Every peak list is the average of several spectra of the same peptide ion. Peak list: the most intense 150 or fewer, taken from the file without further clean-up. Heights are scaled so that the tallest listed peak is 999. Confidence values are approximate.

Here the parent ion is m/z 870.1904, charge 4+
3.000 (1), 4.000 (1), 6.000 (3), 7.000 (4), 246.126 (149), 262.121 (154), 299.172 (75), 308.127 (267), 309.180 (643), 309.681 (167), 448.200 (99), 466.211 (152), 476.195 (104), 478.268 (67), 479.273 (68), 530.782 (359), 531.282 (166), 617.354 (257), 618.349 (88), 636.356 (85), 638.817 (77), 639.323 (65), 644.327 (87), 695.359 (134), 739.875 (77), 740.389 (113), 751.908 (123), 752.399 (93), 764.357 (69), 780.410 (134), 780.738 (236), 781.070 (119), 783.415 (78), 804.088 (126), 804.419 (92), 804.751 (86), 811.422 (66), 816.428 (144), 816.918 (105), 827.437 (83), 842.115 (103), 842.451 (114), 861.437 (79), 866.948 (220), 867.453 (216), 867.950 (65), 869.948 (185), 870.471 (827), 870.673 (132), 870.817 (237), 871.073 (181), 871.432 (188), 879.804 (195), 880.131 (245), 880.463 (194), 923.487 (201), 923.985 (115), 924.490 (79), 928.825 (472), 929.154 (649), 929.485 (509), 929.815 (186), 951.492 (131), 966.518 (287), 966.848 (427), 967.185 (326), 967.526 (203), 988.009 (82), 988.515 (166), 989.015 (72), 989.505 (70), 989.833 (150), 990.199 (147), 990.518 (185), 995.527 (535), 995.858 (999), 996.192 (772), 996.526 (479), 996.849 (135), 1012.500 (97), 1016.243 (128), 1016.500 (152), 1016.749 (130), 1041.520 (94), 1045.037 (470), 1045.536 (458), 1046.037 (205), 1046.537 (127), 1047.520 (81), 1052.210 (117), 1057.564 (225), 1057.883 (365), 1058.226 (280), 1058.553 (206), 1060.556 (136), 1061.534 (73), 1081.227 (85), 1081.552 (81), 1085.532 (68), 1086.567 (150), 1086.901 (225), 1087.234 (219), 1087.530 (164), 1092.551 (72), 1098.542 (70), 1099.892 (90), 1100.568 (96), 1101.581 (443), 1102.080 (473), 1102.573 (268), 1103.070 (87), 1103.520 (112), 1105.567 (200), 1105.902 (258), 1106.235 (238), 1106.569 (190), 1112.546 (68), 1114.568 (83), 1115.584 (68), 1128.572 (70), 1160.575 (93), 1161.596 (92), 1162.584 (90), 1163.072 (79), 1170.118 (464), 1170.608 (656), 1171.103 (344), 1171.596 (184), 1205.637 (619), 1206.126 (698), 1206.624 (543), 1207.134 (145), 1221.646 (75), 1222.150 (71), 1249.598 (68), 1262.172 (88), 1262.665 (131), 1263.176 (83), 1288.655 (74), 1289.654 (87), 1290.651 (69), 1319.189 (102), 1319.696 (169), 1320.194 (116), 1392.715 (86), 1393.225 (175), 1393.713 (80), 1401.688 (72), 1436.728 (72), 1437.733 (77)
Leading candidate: YGSWSLFNIAHLNELTEIITDSQLDGQTRR
How sure: 99%
Other contenders: none close
Modified residues: none | Molecular formula: C153H237N43O50 | Monoisotopic mass: 3476.7324 Da | Share of listed intensity explained: 76% | Order taken from the database: T20-D21, S22-D25, G26-R30
Ion assignments:
ion	m/z
int. FN	262.121
int. NIA	299.172
b3	308.127
y5++	309.180
y5++ 13C	309.681
b4-H2O	476.195
y8-H2O++	478.268
y9++	530.782
y9++ 13C	531.282
y5	617.354
y5 13C	618.349
b11++	638.817
b11++ 13C	639.323
b12++	695.359
y13++	751.908
y13++ 13C	752.399
y20+++	780.410
y20+++ 13C	780.738
y20+++ 13C2	781.070
y21+++	804.088
y21+++ 13C	804.419
y21+++ 13C2	804.751
y14++	816.428
b14++	816.918
y15++	866.948
y15++ 13C	867.453
y15++ 13C2	867.950
y23+++	879.804
y23+++ 13C	880.131
y23+++ 13C2	880.463
y16++	923.487
y16++ 13C	923.985
y16++ 13C2	924.490
y24+++	928.825
y24+++ 13C	929.154
y24+++ 13C2	929.485
y24+++ 13C3	929.815
y25+++	966.518
y25+++ 13C	966.848
y25+++ 13C2	967.185
y25+++ 13C3	967.526
y17++	988.009
y17++ 13C	988.515
y17++ 13C2	989.015
y17++ 13C3	989.505
y26+++	995.527
y26+++ 13C	995.858
y26+++ 13C2	996.192
y26+++ 13C3	996.526
b18++	1045.037
b18++ 13C	1045.536
b18++ 13C2	1046.037
b18++ 13C3	1046.537
y27+++	1057.564
y27+++ 13C	1057.883
y27+++ 13C2	1058.226
y27+++ 13C3	1058.553
y9	1060.556
y28+++	1086.567
y28+++ 13C	1086.901
y28+++ 13C2	1087.234
b19-H2O++	1092.551
b19++	1101.581
b19++ 13C	1102.080
b19++ 13C2	1102.573
b19++ 13C3	1103.070
y29+++	1105.567
y29+++ 13C	1105.902
y29+++ 13C2	1106.235
y29+++ 13C3	1106.569
y20-NH3++	1161.596
y20++	1170.118
y20++ 13C	1170.608
y20++ 13C2	1171.103
y20++ 13C3	1171.596
y21++	1205.637
y21++ 13C	1206.126
y21++ 13C2	1206.624
y21++ 13C3	1207.134
y22++	1262.172
y22++ 13C	1262.665
y22++ 13C2	1263.176
y23++	1319.189
y23++ 13C	1319.696
y23++ 13C2	1320.194
y24++	1392.715
y24++ 13C	1393.225
y24++ 13C2	1393.713

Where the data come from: Sample from Escherichia coli. Frag. method: HCD.